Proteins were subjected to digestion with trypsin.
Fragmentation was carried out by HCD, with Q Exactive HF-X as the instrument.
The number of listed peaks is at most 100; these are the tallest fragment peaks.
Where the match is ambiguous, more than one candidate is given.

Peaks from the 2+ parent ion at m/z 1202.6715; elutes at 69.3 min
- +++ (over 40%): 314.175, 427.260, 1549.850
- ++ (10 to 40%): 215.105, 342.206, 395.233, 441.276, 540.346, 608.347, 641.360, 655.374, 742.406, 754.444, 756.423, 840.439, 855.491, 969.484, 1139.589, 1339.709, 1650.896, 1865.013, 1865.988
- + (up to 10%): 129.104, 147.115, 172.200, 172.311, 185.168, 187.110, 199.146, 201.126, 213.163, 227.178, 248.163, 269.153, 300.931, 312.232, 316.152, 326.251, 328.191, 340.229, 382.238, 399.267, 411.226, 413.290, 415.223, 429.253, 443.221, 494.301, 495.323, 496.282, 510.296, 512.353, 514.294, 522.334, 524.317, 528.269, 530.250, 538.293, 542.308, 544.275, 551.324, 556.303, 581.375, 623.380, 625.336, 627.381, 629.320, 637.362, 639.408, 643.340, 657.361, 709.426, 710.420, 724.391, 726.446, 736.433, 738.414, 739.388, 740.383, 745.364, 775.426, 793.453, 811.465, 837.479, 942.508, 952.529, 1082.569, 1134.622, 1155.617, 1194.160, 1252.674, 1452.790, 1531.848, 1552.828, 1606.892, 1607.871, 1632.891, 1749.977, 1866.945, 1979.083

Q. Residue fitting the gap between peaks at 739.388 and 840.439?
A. The separation is 101.051, consistent with threonine (T) at residue mass 101.048.

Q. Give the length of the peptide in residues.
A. Its length is 23 residues.

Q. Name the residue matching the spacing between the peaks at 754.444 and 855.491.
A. The distance between the peaks is 101.047, which fits the residue mass of threonine (T), 101.048.

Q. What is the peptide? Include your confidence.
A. DVVLLDVTPLSLGIETMGGVFTK
Match confidence: 99%
Alternative assignments: none close

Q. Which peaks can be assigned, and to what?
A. 314.175: b3; 1549.850: y15; 427.260: b4; 215.105: b2; 1650.896: y16; 655.374: b6; 540.346: b5; 1139.589: y11; 441.276: int(VLLD); 855.491: b8; 754.444: b7; 395.233: y3; 342.206: int(LLD); 608.347: y6; 840.439: y8; 969.484: y9; 1339.709: y13; 187.110: a2; 739.388: y7; 1252.674: y12; 1749.977: y17; 213.163: int(VL); 328.191: int(LDV); 316.152: int(DVT); 248.163: y2; 837.479: b8-H2O; 512.353: a5; 551.324: y5; 399.267: a4; 637.362: b6-H2O; 1082.569: y10; 726.446: a7; 147.115: y1; 627.381: a6; 227.178: int(LL); 775.426: y15^2; 494.301: y4; 1531.848: y15-H2O; 736.433: b7-H2O; 1452.790: y14; 312.232: int(VVL); 185.168: int(VL-CO); 1194.160: precursor-NH3^2; 201.126: int(VT); 581.375: int(PLSLGI); 1632.891: y16-H2O; 199.146: int(VV); 522.334: b5-H2O; 129.104: y1-H2O

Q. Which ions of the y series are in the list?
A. y1, y2, y3, y4, y5, y6, y7, y8, y9, y10, y11, y12, y13, y14, y15, y16 and y17.

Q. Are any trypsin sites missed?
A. The peptide contains none.

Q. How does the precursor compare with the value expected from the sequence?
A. m/z (calc) = 1202.6558; error = +13.0 ppm.